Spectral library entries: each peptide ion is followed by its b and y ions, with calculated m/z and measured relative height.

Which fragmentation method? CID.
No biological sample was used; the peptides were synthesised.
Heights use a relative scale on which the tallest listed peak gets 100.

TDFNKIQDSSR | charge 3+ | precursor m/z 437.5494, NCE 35
175.095	1 y3^2+
175.119	1 y1
217.082	14 b2
232.609	1 y4^2+
262.151	1 y2
296.638	2 y5^2+
303.648	1 b5^2+
349.183	2 y3
353.180	1 y6^2+
360.190	1 b6^2+
364.150	1 b3
417.227	3 y7^2+
424.219	2 b7^2+
464.210	6 y4
474.249	11 y8^2+
478.193	1 b4
481.733	1 b8^2+
525.249	1 b9^2+
547.783	100 y9^2+
568.765	1 b10^2+
592.269	4 y5
605.297	9 y10^2+
606.288	2 b5
705.353	1 y6
719.372	1 b6
833.448	1 y7
847.431	1 b7

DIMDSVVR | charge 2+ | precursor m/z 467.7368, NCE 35
175.119	3 y1
229.118	33 b2
230.648	1 y4^2+
274.187	5 y2
288.161	1 y5^2+
353.681	9 y6^2+
360.159	9 b3
373.256	3 y3
410.223	1 y7^2+
460.288	7 y4
475.186	1 b4
562.218	2 b5
575.315	26 y5
661.286	2 b6
706.355	100 y6
760.355	4 b7

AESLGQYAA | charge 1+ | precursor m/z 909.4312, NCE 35
288.119	1 b3
324.155	2 y3
401.203	1 b4
452.214	4 y4
458.225	1 b5
509.235	7 y5
586.283	22 b6
622.320	14 y6
709.352	34 y7
749.346	74 b7
820.384	100 b8
838.394	1 y8

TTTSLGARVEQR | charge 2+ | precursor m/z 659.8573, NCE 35
203.103	2 b2
303.178	55 y2
304.150	7 b3
391.182	1 b4
394.717	1 b8^2+
408.228	2 y7^2+
432.220	7 y3
444.251	1 b9^2+
464.770	4 y8^2+
504.266	1 b5
508.286	3 y9^2+
508.772	3 b10^2+
531.289	10 y4
558.810	3 y10^2+
561.288	1 b6
572.801	1 b11^2+
609.333	6 y11^2+
632.325	2 b7
687.390	1 y5
758.427	1 y6
788.426	7 b8
815.448	3 y7
887.495	6 b9
928.532	1 y8
1015.564	1 y9
1016.537	100 b10
1116.612	1 y10
1144.596	15 b11

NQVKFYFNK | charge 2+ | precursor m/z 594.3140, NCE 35
243.109	60 b2
261.156	17 y2
286.147	1 y4^2+
309.174	2 b5^2+
342.177	60 b3
408.224	28 y3
423.729	2 y6^2+
464.240	1 b7^2+
470.272	5 b4
473.263	5 y7^2+
521.261	2 b8^2+
537.293	17 y8^2+
571.287	41 y4
617.341	17 b5
718.356	92 y5
780.404	15 b6
846.451	100 y6
927.472	30 b7
945.519	100 y7
1041.515	25 b8
1073.578	1 y8

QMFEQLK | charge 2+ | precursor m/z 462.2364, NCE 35
147.113	19 y1
259.153	4 y4^2+
260.106	55 b2
260.197	55 y2
332.687	94 y5^2+
388.255	83 y3
398.207	3 y6^2+
407.175	4 b3
517.298	89 y4
536.217	4 b4
664.276	100 b5
664.366	100 y5
777.360	4 b6
795.407	2 y6

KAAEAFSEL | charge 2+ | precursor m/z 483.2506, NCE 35
200.139	1 b2
236.132	1 b5^2+
261.145	7 y2
271.176	3 b3
309.666	1 b6^2+
348.177	34 y3
353.182	2 b7^2+
400.219	25 b4
417.703	16 b8^2+
471.256	22 b5
495.245	14 y4
566.282	12 y5
618.325	60 b6
695.325	4 y6
705.357	25 b7
766.362	2 y7
834.399	100 b8
837.399	1 y8

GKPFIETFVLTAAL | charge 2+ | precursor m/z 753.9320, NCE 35
274.176	4 y3
283.176	1 b3
375.224	10 y4
387.213	1 b7^2+
430.245	5 b4
488.308	15 y5
510.282	2 b9^2+
543.329	31 b5
566.824	4 b10^2+
587.376	20 y6
617.348	12 b11^2+
652.866	40 b12^2+
672.372	22 b6
688.385	100 b13^2+
725.421	24 y13^2+
734.445	6 y7
773.419	12 b7
835.492	17 y8
920.488	15 b8
964.535	8 y9
1019.556	35 b9
1077.619	3 y10
1132.640	44 b10
1224.688	1 y11
1233.688	29 b11
1304.725	22 b12
1321.740	14 y12
1375.762	4 b13